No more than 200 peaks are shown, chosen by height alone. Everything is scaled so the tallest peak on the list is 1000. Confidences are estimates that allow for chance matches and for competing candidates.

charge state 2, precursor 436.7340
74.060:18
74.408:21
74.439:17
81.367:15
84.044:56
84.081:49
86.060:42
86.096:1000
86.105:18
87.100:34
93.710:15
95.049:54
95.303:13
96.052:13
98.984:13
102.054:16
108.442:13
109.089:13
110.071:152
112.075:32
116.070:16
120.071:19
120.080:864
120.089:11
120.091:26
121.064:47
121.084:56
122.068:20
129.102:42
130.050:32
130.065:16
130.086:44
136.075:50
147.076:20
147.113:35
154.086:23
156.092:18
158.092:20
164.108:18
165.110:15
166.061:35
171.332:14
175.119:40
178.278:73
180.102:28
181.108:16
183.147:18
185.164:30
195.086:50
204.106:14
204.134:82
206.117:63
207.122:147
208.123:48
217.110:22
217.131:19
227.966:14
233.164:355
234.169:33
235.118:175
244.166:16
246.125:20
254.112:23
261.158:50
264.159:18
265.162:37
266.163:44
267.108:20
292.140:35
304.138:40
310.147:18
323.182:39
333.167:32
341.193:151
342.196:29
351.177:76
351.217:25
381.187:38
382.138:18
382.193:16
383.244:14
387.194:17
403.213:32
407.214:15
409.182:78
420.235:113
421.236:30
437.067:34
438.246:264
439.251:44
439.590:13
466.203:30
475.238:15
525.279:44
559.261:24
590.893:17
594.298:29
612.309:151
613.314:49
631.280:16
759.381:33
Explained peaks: 86.096 -> Imm-L/I, 120.080 -> Imm-F, 233.164 -> a2, 235.118 -> PH internal, 110.071 -> Imm-H, 612.309 -> y6, 341.193 -> y3, 207.122 -> PH-CO internal, 420.235 -> y4-H2O, 204.134 -> y2, 409.182 -> SSPH internal, 261.158 -> b2, 195.086 -> HG internal, 84.081 -> Imm-K-NH3, 613.314 -> y6 isotope, 208.123 -> PH-CO internal isotope, 525.279 -> y5, 130.086 -> y1-NH3, 129.102 -> y1-H2O, 323.182 -> y3-H2O, 292.140 -> PHG internal, 147.113 -> y1, 87.100 -> Imm-L/I isotope, 759.381 -> y7, 234.169 -> a2 isotope, 421.236 -> y4-H2O isotope, 594.298 -> y6-H2O, 342.196 -> y3 isotope
Candidate sequences:
- LFSSPHGK - 80%

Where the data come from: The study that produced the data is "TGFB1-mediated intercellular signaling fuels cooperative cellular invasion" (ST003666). The sample was sourced from Homo sapiens. Experimental condition: material: conditioned medium; strain: leader subpopulation. Digest: trypsin. Acquisition details: instrument Thermo Orbitrap Fusion Lumos Tribrid, fragmentation HCD.